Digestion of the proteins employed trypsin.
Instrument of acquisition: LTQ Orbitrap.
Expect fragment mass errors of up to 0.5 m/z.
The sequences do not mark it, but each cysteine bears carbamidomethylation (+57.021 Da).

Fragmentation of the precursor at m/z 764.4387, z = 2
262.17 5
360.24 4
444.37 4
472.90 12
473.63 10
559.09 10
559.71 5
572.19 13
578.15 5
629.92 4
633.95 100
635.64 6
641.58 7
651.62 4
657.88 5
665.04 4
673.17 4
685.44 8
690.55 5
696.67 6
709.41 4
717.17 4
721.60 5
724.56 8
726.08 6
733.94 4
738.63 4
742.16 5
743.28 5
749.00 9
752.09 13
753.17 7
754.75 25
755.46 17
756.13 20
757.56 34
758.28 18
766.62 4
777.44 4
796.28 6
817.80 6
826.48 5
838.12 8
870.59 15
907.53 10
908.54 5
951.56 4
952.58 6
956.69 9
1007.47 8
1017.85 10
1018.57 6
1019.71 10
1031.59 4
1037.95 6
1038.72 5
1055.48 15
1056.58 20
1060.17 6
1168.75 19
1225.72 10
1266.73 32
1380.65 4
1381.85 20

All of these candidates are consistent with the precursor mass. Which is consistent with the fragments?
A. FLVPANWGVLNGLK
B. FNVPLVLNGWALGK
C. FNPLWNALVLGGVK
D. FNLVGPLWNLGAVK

C fits best. The matched b and y ions number 6 for A, 6 for B, 18 for C and 6 for D.

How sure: firm
Fragment assignments: 360.24 is y4, 572.19 is y6, 685.44 is y7, 870.59 is y9, 1056.58 is y10, 1266.73 is y12, 633.95 is y12^2+, 262.17 is b2, 956.69 is b8, 1055.48 is b9, 1168.75 is b10, 1225.72 is b11, 1381.85 is b13, 826.48 is b7-NH3, 444.37 is a4